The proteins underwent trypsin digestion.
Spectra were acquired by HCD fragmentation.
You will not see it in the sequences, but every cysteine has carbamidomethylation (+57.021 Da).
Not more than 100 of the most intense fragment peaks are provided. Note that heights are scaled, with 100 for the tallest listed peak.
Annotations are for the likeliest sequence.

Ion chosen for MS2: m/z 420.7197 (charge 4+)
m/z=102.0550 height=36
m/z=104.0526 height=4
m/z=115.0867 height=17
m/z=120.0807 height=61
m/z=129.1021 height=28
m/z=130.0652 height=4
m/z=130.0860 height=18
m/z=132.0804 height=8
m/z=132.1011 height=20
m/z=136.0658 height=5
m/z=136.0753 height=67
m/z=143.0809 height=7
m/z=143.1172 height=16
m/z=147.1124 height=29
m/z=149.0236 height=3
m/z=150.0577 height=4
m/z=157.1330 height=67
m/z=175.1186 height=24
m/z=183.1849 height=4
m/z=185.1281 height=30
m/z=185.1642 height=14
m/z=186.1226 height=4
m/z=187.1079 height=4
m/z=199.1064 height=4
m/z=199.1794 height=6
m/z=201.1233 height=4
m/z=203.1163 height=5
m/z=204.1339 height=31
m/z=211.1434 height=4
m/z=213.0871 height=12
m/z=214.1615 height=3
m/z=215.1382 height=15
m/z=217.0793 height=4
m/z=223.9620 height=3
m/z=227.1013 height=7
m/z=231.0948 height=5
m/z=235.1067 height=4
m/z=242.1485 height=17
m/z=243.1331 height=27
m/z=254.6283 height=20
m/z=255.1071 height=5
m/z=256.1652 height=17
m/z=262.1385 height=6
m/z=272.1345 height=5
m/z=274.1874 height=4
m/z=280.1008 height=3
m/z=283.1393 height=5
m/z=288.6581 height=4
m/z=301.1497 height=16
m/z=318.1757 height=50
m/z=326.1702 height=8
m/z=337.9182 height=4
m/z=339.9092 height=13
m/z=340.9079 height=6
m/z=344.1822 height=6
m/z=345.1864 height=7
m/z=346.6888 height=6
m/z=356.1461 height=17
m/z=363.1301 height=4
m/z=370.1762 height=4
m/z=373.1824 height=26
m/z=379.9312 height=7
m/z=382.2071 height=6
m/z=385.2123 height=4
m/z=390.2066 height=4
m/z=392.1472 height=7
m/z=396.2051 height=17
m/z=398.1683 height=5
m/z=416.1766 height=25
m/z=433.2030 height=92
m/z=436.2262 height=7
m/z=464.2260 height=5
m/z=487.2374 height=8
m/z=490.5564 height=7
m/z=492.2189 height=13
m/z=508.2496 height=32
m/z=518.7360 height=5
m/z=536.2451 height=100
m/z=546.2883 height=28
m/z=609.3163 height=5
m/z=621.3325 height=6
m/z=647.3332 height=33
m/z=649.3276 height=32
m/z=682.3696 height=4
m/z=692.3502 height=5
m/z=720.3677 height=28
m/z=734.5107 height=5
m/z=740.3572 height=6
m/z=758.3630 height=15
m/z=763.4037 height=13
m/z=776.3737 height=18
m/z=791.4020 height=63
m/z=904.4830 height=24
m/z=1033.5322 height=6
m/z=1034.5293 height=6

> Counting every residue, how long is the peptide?
Number of residues: 15.

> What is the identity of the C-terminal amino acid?
Lysine, K.

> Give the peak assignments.
- y1+, 147.1124
- y2+, 204.1339
- y3+, 318.1757
- y4+, 433.2030
- y5+, 546.2883
- y6+, 647.3332
- y7+, 776.3737
- b2+, 272.1345
- b3+, 373.1824
- b4+, 536.2451
- b5+, 649.3276
- b6+, 720.3677
- b7+, 791.4020
- b7++, 396.2051
- b8+, 904.4830
- b9+, 1033.5322
- y1-H2O+, 129.1021
- y1-NH3+, 130.0860
- y2-H2O+, 186.1226
- y2-NH3+, 187.1079
- y3-NH3+, 301.1497
- y4-NH3+, 416.1766
- y7-H2O+, 758.3630
- y8-H2O++, 436.2262
- b2-NH3+, 255.1071
- a3+, 345.1864
- a4+, 508.2496
- a5+, 621.3325
- a7+, 763.4037
- int. AA-CO, 115.0867
- int. AA, 143.0809
- int. LA-CO, 157.1330
- int. LA, 185.1281
- int. ET-H2O, 213.0871
- int. TL, 215.1382
- int. ET, 231.0948
- int. LE, 243.1331
- int. LAA, 256.1652
- int. LET-H2O, 326.1702
- int. LET, 344.1822
- immonium E, 102.0550
- immonium Y, 136.0753
- b9+ isotope, 1034.5293

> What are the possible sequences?
- DRTYLAALETLDNGK	near certain

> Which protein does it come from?
Aldehyde dehydrogenase, mitochondrial (ALDH2, P05091), residues 115 to 129.

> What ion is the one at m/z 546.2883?
The signal at m/z 546.2883 corresponds to y5+, namely the last 5 residues (LDNGK), charge 1+.

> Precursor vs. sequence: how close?
Against the calculated m/z of 420.7204, the error is -1.7 ppm.

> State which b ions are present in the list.
b2, b3, b4, b5, b6, b7, b8 and b9.